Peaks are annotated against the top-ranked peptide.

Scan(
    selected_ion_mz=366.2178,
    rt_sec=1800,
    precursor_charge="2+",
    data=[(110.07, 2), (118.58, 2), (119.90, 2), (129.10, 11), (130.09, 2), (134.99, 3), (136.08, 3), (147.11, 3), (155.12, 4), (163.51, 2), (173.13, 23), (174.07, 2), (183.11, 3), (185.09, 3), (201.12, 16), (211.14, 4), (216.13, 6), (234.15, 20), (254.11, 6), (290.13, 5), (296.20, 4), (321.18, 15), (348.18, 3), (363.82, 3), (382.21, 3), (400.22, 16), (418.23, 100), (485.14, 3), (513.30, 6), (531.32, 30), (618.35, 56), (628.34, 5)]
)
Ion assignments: y1-H2O = 129.10, y1-NH3 = 130.09, y1 = 147.11, a2 = 173.13, b2-H2O = 183.11, internal PS = 185.09, b2 = 201.12, internal LP = 211.14, y2-H2O = 216.13, y2 = 234.15, b3-H2O = 296.20, y3 = 321.18, y4-H2O = 400.22, y4 = 418.23, y5-H2O = 513.30, y5 = 531.32, y6 = 618.35
Peptide call: LSLPSSK - secure
Modifications: none; Precursor mass error: -2.0 ppm; Intensity explained: 87%; Bonds covered: 6 of 6; Neutral mass: 730.421 Da; Order taken from the database: none

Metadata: In terms of species, the sample is from Homo sapiens. Digest: trypsin. Note that fragmentation was by HCD.